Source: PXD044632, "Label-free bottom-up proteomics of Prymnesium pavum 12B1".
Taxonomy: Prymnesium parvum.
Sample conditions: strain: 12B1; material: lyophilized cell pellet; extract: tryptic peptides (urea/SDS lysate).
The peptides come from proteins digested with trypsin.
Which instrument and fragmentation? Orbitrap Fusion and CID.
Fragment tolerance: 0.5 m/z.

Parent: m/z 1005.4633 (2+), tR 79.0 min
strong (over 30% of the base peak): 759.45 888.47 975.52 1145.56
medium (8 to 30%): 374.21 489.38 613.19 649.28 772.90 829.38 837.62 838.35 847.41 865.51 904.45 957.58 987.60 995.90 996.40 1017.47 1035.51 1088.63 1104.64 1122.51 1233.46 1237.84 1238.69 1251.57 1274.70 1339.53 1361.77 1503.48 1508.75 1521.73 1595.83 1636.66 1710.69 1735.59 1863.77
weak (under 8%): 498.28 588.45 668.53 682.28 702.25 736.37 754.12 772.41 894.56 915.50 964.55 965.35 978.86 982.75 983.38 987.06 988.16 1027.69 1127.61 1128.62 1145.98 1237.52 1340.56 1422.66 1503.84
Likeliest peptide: EVADSFSEGLSEGNVDVQK
Confidence in the match: 99%
Modified residues: none
Formula: C84H132N22O35
Calculated monoisotopic mass: 2008.9225 Da
Mass error: -5.2 ppm
Share of listed intensity explained: 66%
Cleavages seen: 14 of 18
Species: Prymnesium parvum
Measured neutral mass: 2008.912 Da
Order not fixed by the main ion series: E1-A3, G13-N14, V17-Q18
Matched peaks:
374.21 y3
489.38 y4
588.45 y5
759.45 y7
888.47 y8
975.52 y9
1088.63 y10
1145.56 y11
1274.70 y12
1361.77 y13
1508.75 y14
1595.83 y15
1710.69 y16
649.28 b6
736.37 b7
865.51 b8
1035.51 b10
1122.51 b11
1251.57 b12
1422.66 b14
1521.73 b15
1636.66 b16
1863.77 b18
957.58 y9-H2O
1127.61 y11-H2O
847.41 b8-H2O
904.45 b9-H2O
1017.47 b10-H2O
1503.84 b15-H2O
894.56 a9
996.40 parent-H2O²⁺